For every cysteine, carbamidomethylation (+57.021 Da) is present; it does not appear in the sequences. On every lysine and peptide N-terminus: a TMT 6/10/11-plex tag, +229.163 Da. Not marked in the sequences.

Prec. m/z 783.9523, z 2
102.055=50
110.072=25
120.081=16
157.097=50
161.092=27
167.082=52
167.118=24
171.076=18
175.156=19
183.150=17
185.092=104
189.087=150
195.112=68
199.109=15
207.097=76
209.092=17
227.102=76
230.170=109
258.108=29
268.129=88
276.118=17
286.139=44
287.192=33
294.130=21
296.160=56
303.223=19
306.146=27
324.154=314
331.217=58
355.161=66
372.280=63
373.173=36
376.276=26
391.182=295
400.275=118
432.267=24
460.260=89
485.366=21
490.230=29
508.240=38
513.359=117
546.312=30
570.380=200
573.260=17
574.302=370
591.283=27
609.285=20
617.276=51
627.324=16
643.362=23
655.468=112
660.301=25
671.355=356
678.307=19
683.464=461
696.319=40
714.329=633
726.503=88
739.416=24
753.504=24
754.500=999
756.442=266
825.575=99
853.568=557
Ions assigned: 754.50: b6, 714.33: y7, 853.57: b7, 683.46: b5, 324.15: int. PPE, 391.18: y4, 570.38: b4, 189.09: y2-H2O, 400.28: b2, 513.36: b3, 655.47: a5, 230.17: cleaved tag, 185.09: int. PS, 825.58: a7, 726.50: a6, 268.13: int. PST-H2O, 227.10: int. PE, 207.10: y2, 195.11: int. PP, 372.28: a2, 167.08: int. PS-H2O, 617.28: y6, 102.06: E immonium, 157.10: int. PS-CO, 286.14: int. PST, 696.32: y7-H2O, 508.24: int. PPEPS, 373.17: y4-H2O, 287.19: b1, 306.15: int. PPE-H2O, 167.12: int. PP-CO, 294.13: y3, 485.37: a3, 609.29: int. PPEPST, 209.09: int. PE-H2O, 276.12: y3-H2O, 199.11: int. PE-CO
Match: GLLGLAVPPEPSTS
Match confidence: firm
Precursor error: +2.1 ppm
Share of listed intensity explained: 75%
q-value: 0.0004
Observed mass: 1565.890 Da

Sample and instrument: This one is from Gallus gallus. Experimental condition: strain: specific-pathogen-free chicken; material: bursa of Fabricius; fraction: 5. Protease used: trypsin. Spectra from Q Exactive Plus, fragmentation method HCD.